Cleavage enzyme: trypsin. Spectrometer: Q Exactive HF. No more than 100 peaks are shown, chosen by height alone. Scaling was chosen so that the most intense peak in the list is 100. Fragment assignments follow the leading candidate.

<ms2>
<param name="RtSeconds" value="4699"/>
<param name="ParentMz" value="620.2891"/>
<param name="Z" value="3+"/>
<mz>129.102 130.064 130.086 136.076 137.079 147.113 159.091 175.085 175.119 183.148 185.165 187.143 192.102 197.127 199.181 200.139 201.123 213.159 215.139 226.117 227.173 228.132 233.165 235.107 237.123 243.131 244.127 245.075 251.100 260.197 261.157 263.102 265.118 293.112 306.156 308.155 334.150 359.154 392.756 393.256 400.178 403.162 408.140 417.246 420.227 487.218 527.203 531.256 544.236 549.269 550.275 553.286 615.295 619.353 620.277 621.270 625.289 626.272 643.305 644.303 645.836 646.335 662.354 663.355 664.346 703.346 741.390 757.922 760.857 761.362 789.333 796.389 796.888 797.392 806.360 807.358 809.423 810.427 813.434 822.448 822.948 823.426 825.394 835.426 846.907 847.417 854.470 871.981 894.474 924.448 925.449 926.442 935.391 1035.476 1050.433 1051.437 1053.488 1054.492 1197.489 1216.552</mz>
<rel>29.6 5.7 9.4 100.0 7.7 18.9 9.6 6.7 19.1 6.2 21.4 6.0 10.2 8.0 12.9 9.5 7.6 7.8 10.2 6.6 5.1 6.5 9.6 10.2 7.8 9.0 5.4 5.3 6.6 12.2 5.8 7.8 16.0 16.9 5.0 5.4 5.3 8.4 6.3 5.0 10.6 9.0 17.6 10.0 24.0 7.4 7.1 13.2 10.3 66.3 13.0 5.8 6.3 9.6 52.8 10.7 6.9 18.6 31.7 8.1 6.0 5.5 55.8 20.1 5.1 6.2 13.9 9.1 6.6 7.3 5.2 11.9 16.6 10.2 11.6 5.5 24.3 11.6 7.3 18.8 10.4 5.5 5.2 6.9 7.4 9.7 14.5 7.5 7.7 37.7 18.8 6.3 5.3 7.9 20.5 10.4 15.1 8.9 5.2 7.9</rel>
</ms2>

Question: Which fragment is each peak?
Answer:
129.10,y1-18
130.09,y1-17
136.08,Y immonium
137.08,Y immonium M+1
147.11,y1
215.14,internal IE-28
226.12,b2-18
233.17,internal FI-28
235.11,b4-18^2
243.13,internal IE
244.13,b2
245.08,internal ED
260.20,y2
261.16,internal FI
263.10,internal DF
265.12,internal YE-28
293.11,internal YE
359.15,b3
403.16,internal IEC(cam)
408.14,internal YED
420.23,y3
487.22,b4
527.20,b5-17
531.26,y4-18
544.24,b5
549.27,y4
550.28,y4 M+1
625.29,b6-18
626.27,b6-17
643.31,b6
644.30,b6 M+1
662.35,y5
663.36,y5 M+1
789.33,b7-17
806.36,b7
807.36,b7 M+1
809.42,y6
810.43,y6 M+1
924.45,y7
925.45,y7 M+1
1035.48,y8-18
1050.43,b9
1051.44,b9 M+1
1053.49,y8
1054.49,y8 M+1
1197.49,b10
1216.55,y9

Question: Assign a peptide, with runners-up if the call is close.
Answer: DKDQGVYEDFIEC(cam)LK
How sure: high, 99%
Lower-ranked matches: none found